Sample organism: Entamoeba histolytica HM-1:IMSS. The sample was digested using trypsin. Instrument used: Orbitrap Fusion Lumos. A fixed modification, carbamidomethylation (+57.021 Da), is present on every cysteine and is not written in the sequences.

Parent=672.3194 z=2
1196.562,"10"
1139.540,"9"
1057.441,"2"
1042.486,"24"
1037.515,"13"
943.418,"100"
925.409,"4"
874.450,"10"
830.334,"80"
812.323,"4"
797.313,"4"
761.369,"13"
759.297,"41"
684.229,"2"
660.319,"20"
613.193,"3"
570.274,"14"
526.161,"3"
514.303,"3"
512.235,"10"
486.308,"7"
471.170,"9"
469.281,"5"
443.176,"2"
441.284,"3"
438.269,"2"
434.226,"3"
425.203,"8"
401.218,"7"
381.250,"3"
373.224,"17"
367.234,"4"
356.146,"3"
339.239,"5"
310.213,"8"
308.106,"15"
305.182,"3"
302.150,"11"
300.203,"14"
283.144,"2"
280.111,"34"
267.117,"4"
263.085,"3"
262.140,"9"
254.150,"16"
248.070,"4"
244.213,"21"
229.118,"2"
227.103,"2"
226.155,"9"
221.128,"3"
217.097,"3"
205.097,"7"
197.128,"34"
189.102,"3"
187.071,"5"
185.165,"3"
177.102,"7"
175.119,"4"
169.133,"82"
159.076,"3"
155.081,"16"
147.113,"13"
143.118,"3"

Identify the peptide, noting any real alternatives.
FGPVLASCSYDK
Confidence: firm

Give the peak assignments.
y8 = 943.42; internal PV-CO = 169.13; y7 = 830.33; y6 = 759.30; internal PV = 197.13; y9 = 1042.49; a4 = 373.22; internal GPV = 254.15; internal GP = 155.08; y10^2+ = 570.27; y1 = 147.11; b3 = 302.15; y4 = 512.24; y11 = 1196.56; y10 = 1139.54; y2 = 262.14; internal PVL = 310.21; y3 = 425.20; a2 = 177.10; a5 = 486.31; b4 = 401.22; b2 = 205.10; y7-H2O = 812.32; y8-H2O = 925.41; internal GPVL = 367.23; internal SC = 248.07; b5 = 514.30; internal PVLA = 381.25; internal AS = 159.08; internal CSYD = 526.16
Further peaks fit a co-eluting peptide: CFYLTPEESAK (2+), giving y3 = 305.18; b2 = 308.11; y4 = 434.23; b3 = 471.17; y6 = 660.32; y7 = 761.37; y8 = 874.45; y9 = 1037.52